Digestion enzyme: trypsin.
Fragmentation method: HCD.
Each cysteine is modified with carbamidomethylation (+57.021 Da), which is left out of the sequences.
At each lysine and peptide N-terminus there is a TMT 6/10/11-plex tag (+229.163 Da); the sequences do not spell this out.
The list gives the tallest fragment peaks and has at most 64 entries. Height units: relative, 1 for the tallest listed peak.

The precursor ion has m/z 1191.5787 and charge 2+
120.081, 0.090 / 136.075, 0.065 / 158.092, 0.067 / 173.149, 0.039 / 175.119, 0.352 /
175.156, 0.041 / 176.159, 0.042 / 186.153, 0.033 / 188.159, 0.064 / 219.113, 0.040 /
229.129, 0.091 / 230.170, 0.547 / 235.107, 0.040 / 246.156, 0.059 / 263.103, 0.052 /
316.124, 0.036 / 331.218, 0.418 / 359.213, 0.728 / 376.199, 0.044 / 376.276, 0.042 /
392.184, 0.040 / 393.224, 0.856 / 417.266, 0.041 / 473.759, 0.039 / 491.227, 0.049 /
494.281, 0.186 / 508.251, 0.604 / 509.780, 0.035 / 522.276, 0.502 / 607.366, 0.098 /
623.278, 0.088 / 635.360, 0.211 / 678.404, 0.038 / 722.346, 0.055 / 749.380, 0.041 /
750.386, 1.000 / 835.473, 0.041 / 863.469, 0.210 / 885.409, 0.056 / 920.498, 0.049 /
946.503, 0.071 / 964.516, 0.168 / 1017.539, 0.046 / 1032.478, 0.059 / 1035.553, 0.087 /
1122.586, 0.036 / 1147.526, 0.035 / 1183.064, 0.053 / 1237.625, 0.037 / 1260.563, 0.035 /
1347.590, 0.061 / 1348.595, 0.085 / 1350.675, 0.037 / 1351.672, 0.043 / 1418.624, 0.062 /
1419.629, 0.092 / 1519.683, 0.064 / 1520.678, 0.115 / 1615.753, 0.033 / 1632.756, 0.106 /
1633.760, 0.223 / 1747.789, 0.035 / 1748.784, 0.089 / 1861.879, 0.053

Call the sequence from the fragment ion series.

With m/z 1191.5787 and charge 2+, the precursor has a neutral mass of 2381.143 Da.

y-ion ladder, read starting at the C-terminus, from H2O plus a proton (19.018):
y1 175.119: +156.101 = R
y2 246.156: +71.037 = A
y3 393.224: +147.068 = F
y4 508.251: +115.027 = D
y5 623.278: +115.027 = D
y6 722.346: +99.068 = V
y7 885.409: +163.063 = Y
y8 1032.478: +147.069 = F
y10 1260.563: +228.085 = possibly M + P, or N + N (order not shown)
y11 1347.590: +87.027 = S
y12 1418.624: +71.034 = A
y13 1519.683: +101.059 = T
y14 1632.756: +113.073 = L/I
y15 1747.789: +115.033 = D
From the last y ion to the intact peptide (MH+): 634.36 = an open gap

b ions: N-terminus first, starting mass one proton (1.007):
b1 359.213: +358.206 = E with the terminal +229.16
b2 522.276: +163.063 = Y
b3 635.360: +113.084 = L/I
b4 750.386: +115.026 = D
b5 863.469: +113.083 = L/I
b6 964.516: +101.047 = T
b7 1035.553: +71.037 = A
b8 1122.586: +87.033 = S
b10 1350.675: +228.089 = possibly M + P, or N + N (order not shown)

Partial sequence: EYLDLTAS{228.089}FYVDDFAR. L is written for L/I.

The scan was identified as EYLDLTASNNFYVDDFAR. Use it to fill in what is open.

The gap of 228.089 is NN, calculated 228.086.
The peptide's calculated mass is 2381.138 Da.

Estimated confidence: confident
Annotation: y1 (175.119), y2 (246.156), y3 (393.224), y4 (508.251), y5 (623.278), y6 (722.346), y7 (885.409), y8 (1032.478), y10 (1260.563), y11 (1347.590), y12 (1418.624), y13 (1519.683), y14 (1632.756), y15 (1747.789), b1 (359.213), b2 (522.276), b3 (635.360), b4 (750.386), b5 (863.469), b6 (964.516), b7 (1035.553), b8 (1122.586), b10 (1350.675), y1-NH3 (158.092), y2-NH3 (229.129), y3-NH3 (376.199), y4-NH3 (491.227), b6-H2O (946.503), b7-H2O (1017.539), a1 (331.218), a2 (494.281), a3 (607.366), a5 (835.473), precursor-NH3++ (1183.064), internal FA (219.113), internal DF-CO (235.107), internal DF (263.103), internal SNN (316.124), internal YLD (392.184), imm(F) (120.081), imm(Y) (136.075), cleaved tag (230.170), y11 13C (1348.595), b10 13C (1351.672), y12 13C (1419.629), y13 13C (1520.678)